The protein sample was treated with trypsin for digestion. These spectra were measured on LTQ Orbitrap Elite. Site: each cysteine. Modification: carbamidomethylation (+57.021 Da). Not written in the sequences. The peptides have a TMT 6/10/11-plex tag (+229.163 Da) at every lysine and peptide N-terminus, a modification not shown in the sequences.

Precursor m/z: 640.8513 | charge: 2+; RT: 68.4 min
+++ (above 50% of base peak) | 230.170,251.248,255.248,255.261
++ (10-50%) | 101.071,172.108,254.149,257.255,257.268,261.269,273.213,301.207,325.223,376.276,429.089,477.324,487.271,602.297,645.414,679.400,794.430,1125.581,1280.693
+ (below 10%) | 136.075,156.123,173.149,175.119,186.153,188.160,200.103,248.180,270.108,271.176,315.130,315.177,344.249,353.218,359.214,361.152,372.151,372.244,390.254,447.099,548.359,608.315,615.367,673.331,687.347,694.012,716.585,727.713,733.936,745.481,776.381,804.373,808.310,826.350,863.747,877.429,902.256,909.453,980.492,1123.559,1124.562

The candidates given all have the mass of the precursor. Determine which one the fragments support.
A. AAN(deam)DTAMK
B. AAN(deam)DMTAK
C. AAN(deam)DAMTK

C, which is AAN(deam)DAMTK. Matching the b and y ions to the spectrum gives 9 for A, 10 for B and 12 for C.

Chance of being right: 0.99
Assignments: 230.170 whole tag, 273.213 a1, 301.207 b1, 344.249 a2, 372.244 b2, 376.276 y1, 477.324 y2, 487.271 b3, 602.297 b4, 673.331 b5, 679.400 y4, 776.381 a6, 794.430 y5, 804.373 b6, 909.453 y6, 980.492 y7, 1280.693 p